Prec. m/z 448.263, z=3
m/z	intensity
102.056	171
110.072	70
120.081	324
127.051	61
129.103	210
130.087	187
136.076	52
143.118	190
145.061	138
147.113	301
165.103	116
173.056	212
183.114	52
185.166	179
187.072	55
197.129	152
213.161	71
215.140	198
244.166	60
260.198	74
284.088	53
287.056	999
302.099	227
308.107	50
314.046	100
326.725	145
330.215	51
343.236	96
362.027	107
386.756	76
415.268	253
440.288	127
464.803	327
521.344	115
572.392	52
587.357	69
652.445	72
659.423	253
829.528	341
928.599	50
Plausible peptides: {"DGEIVGLSGRVLK": "very high, 99%"}
Protein: Tripeptidyl-peptidase 2 (TPP2, P29144)
Residues: 86-98
What each peak is:
102.056	171	imm E
110.072	70	n/a
120.081	324	n/a
127.051	61	n/a
129.103	210	y1-H2O
130.087	187	y1-NH3
136.076	52	n/a
143.118	190	n/a
145.061	138	a2
147.113	301	y1
165.103	116	n/a
173.056	212	b2
183.114	52	n/a
185.166	179	int(IV-CO)
187.072	55	int(GE)
197.129	152	n/a
213.161	71	int(IV)
215.140	198	n/a
244.166	60	n/a
260.198	74	y2
284.088	53	b3-H2O
287.056	999	n/a
302.099	227	b3
308.107	50	n/a
314.046	100	n/a
326.725	145	n/a
330.215	51	y6 2+
343.236	96	n/a
362.027	107	n/a
386.756	76	y7 2+
415.268	253	y8 2+
440.288	127	n/a
464.803	327	y9 2+
521.344	115	y10 2+
572.392	52	y5
587.357	69	n/a
652.445	72	n/a
659.423	253	y6
829.528	341	y8
928.599	50	y9

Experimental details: Sampled organism(s): Homo sapiens. Recorded for this sample: material: colorectal tissue, microdissected cells (FFPE); clinical group: cancer. Digestion enzyme: trypsin. MS2 fragmentation method: HCD.